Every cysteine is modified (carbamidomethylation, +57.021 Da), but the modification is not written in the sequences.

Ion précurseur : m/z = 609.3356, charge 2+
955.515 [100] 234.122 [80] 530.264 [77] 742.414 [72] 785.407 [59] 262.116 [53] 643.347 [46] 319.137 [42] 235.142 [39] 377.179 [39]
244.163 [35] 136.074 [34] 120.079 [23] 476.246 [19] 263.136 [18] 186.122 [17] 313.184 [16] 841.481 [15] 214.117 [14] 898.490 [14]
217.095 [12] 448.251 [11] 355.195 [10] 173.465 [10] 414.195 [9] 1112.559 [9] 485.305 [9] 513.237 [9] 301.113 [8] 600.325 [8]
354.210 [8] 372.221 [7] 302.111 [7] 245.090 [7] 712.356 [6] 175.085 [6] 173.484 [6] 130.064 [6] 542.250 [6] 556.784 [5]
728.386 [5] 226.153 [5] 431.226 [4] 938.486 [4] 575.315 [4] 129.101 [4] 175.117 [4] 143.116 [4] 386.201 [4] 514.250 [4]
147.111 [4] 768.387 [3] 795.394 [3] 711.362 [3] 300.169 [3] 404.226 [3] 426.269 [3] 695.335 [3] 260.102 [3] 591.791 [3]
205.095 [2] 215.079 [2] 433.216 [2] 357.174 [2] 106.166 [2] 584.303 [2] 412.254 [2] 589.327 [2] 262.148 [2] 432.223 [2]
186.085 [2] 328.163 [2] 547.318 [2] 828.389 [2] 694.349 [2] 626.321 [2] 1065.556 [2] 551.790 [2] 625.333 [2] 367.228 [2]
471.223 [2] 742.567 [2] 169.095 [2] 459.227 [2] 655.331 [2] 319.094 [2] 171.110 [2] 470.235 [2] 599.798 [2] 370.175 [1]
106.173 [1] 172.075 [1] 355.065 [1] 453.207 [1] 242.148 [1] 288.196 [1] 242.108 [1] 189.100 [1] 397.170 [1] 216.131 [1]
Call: YVNVVIPGSNR
Match confidence: firm, 99%
Molecular formula: C54H88N16O16 | Calculated monoisotopic mass: 1216.6564 Da | Error: +0.2 ppm | Explained intensity: 51% | Bond coverage: 7 of 10 | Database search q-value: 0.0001 | From protein: Fucolectin tachylectin-4 pentraxin-1 domain-containing protein (ROHU_025076, A0A498MNV1) | Location: 503-513
Fragment ions: [(136.074, "Y immonium"), (175.117, "y1+"), (186.122, "internal-VN-CO"), (214.117, "internal-VN"), (235.142, "a2+"), (263.136, "b2+"), (313.184, "internal-VNV"), (355.195, "internal-IPGS"), (367.228, "internal-VIPG"), (377.179, "b3+"), (412.254, "internal-VNVV"), (426.269, "internal-NVVI"), (433.216, "y4+"), (448.251, "a4+"), (476.246, "b4+"), (513.237, "y5-NH3+"), (530.264, "y5+"), (547.318, "a5+"), (575.315, "b5+"), (600.325, "parent-H2O++"), (625.333, "y6-H2O+"), (626.321, "y6-NH3+"), (643.347, "y6+"), (742.414, "y7+"), (841.481, "y8+"), (955.515, "y9+")]

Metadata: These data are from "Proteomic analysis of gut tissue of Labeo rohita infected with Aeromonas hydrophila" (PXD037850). Species sampled: Labeo rohita. Conditions of this sample: material: intestine tissue; treatment: vehicle (PBS injection); time: 48 hours post infection. Protease: trypsin. Instrument and fragmentation method: Orbitrap Fusion, HCD.